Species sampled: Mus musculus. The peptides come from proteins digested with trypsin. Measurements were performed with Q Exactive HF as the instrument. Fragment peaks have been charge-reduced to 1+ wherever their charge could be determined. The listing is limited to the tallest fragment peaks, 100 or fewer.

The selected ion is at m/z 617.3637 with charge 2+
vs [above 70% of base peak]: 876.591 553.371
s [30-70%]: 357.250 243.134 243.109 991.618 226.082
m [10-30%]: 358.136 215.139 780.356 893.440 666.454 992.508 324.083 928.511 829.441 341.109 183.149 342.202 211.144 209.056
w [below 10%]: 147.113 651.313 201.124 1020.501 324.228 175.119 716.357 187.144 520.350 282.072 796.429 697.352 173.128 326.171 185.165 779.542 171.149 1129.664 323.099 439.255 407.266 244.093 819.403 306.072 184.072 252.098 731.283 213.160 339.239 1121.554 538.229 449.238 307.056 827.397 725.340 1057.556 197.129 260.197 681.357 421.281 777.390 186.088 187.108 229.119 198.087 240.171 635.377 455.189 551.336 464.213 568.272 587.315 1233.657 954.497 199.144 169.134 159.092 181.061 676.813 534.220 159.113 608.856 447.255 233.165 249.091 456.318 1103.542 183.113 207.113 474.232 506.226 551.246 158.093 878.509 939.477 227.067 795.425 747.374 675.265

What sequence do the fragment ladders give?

Taking the precursor at m/z 617.3637 with its charge of 2+, we get a neutral mass of 1232.713 Da.

y ions in order from the C-terminus, measured from water plus a proton (19.018):
y1 147.113: +128.095 = K
y2 260.197: +113.084 = L/I
y3 357.250: +97.053 = P
y4 456.318: +99.068 = V
y5 553.371: +97.053 = P
y6 666.454: +113.083 = L/I
y7 779.542: +113.088 = L/I
y8 876.591: +97.049 = P
y9 991.618: +115.027 = D
MH+ exceeds the last y ion by 242.10, corresponding to possibly N + Q (order not shown)

Reading from the N-terminal end, the b series starts at a proton (1.007):
b2 243.109: +242.102 = possibly N + Q (order not shown)
b3 358.136: +115.027 = D
b4 455.189: +97.053 = P
b5 568.272: +113.083 = L/I
b6 681.357: +113.085 = L/I

Result: [242.102 Da]DPLLPVPLK, incomplete where a mass is shown. Any L could be I.

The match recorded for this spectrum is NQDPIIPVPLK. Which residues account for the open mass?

The gap of 242.102 is NQ, calculated 242.102.
The peptide's calculated mass is 1232.713 Da.

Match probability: 0.99
Ion assignments:
y8: 876.591
y5: 553.371
y3: 357.250
b2: 243.109
y9: 991.618
b2-NH3: 226.082
b3: 358.136
y6: 666.454
b3-NH3: 341.109
internal PI-CO: 183.149
internal PI: 211.144
y1: 147.113
internal PII: 324.228
internal PIIPV: 520.350
internal DPI: 326.171
y7: 779.542
internal DPII: 439.255
internal IPVP: 407.266
internal QD: 244.093
y3-H2O: 339.239
internal PV: 197.129
y2: 260.197
b6: 681.357
internal PIIP: 421.281
b4: 455.189
y10-H2O(2+): 551.336
b5: 568.272
internal PV-CO: 169.134
prec-NH3(2+): 608.856
y4: 456.318
b5-NH3: 551.246